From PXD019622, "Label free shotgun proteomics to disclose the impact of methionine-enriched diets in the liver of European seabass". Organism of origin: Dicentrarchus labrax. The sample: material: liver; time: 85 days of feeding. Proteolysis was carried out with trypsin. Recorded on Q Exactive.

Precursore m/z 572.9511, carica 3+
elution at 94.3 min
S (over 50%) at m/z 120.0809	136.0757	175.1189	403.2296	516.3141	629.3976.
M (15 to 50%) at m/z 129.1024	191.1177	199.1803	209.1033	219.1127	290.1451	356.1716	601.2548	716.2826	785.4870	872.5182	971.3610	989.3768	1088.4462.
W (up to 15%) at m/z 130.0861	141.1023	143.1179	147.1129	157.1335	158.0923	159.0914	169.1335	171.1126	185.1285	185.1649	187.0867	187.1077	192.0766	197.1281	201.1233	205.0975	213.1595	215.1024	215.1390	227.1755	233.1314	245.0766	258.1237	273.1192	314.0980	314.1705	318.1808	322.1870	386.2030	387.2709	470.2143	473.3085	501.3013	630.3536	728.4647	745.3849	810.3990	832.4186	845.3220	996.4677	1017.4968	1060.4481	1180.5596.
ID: AHFNMDESGVLLLDR, secure, 99%
Modifications: none; Chemical formula: C74H117N21O24S; Cleavages seen: 13 of 14; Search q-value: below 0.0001
Peaks accounted for:
* 629.3976 = y5+
* 516.3141 = y4+
* 175.1189 = y1+
* 120.0809 = immonium F
* 403.2296 = y3+
* 989.3768 = b9+
* 199.1803 = internal LL-CO
* 209.1033 = b2+
* 785.4870 = y7+
* 716.2826 = b6+
* 290.1451 = y2+
* 356.1716 = b3+
* 971.3610 = b9-H2O+
* 872.5182 = y8+
* 601.2548 = b5+
* 1088.4462 = b10+
* 470.2143 = b4+
* 845.3220 = b7+
* 273.1192 = y2-NH3+
* 227.1755 = internal LL
* 386.2030 = y3-NH3+
* 158.0923 = y1-NH3+
* 185.1649 = internal VL-CO
* 728.4647 = y6+
* 245.0766 = internal DE
* 213.1595 = internal VL
* 1060.4481 = a10+